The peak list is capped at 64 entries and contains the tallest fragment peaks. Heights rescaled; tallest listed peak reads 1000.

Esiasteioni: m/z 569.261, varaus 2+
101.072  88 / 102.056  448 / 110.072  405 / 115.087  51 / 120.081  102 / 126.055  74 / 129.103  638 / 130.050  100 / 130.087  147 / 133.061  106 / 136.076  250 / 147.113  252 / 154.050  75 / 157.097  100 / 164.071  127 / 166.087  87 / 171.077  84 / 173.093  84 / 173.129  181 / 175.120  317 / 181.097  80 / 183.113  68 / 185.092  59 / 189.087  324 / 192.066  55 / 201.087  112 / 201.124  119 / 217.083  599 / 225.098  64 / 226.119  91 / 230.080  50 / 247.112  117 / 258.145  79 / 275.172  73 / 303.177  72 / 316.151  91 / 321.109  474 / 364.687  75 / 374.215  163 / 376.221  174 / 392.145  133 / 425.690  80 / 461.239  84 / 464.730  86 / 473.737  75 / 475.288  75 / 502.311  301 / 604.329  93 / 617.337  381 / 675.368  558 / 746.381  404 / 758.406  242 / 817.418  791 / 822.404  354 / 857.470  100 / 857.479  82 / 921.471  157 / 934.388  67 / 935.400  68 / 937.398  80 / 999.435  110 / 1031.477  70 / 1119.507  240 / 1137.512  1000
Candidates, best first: {"(fo)-YEAEDKAQR": "fairly high, 85%"}
Protein: Heat shock protein 70 (Tb11.01.3110, Q383E5)
Species: Trypanosoma brucei
Measured neutral mass: 1136.507 Da
Peak assignments: 101.072 [immonium Q] | 102.056 [immonium E] | 136.076 [immonium Y] | 164.071 [a1] | 175.120 [y1] | 192.066 [b1] | 303.177 [y2] | 321.109 [b2] | 364.687 [y6-H2O 2+] | 374.215 [y3] | 392.145 [b3] | 464.730 [y8-H2O 2+] | 473.737 [y8 2+] | 502.311 [y4] | 617.337 [y5] | 746.381 [y6] | 817.418 [y7] | 1137.512 [precursor]

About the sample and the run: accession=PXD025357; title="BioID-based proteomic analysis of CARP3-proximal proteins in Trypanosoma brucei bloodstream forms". Sample origin: Trypanosoma brucei. Sample details: material: cells; time: bloodstream form. Digest: trypsin. The mass spectrometer was Q Exactive. Peaks come from MaxQuant's processed lists, in which most multiply charged fragments are given as 1+.